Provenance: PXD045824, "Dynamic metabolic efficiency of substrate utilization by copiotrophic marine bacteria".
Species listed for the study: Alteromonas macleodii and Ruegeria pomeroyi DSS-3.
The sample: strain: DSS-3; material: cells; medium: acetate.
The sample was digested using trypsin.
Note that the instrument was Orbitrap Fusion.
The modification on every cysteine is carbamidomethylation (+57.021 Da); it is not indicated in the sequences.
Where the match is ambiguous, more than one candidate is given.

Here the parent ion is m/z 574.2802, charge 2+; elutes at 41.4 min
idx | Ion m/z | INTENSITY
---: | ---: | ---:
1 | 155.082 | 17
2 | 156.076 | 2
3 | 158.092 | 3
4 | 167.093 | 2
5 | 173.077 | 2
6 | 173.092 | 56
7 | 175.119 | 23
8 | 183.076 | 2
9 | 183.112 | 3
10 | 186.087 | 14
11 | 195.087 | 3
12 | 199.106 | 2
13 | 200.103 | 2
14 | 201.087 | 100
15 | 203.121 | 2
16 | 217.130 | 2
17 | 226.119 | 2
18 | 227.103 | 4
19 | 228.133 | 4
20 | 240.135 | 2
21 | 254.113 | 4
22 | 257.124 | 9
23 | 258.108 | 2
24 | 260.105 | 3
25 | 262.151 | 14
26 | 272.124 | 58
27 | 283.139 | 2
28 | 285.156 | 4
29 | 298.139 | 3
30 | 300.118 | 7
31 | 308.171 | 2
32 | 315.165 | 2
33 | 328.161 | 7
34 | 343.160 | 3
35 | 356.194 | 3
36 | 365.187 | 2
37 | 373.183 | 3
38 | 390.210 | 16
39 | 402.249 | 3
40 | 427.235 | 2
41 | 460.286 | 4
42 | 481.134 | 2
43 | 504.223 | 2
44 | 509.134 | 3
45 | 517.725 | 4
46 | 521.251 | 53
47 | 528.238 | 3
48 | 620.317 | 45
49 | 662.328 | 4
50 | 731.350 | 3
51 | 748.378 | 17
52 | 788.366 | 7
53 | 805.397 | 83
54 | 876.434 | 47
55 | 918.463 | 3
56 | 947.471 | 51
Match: AEAAGQVMQSR
Certainty: high
Modifications: none | Monoisotopic mass: 1146.5452 Da | Precursor mass error: +0.6 ppm | Protein: NOL1/NOP2/sun family protein (SPO2037, Q5LRT7) | Taxon: Ruegeria pomeroyi | Observed mass: 1146.546 Da | Residues the ladder does not order: A1-E2
Peak labels:
158.092	y1-NH3
173.092	a2
175.119	y1
183.076	b2-H2O
186.087	int GQ
200.103	int AAG
201.087	b2
228.133	int QV
254.113	b3-H2O
257.124	int AGQ
260.105	int MQ
262.151	y2
272.124	b3
285.156	int GQV
315.165	a4
328.161	int AAGQ
343.160	b4
356.194	int AGQV
373.183	y3-NH3
390.210	y3
504.223	y4-NH3
521.251	y4
528.238	b6
620.317	y5
731.350	y6-NH3
748.378	y6
788.366	y7-NH3
805.397	y7
876.434	y8
947.471	y9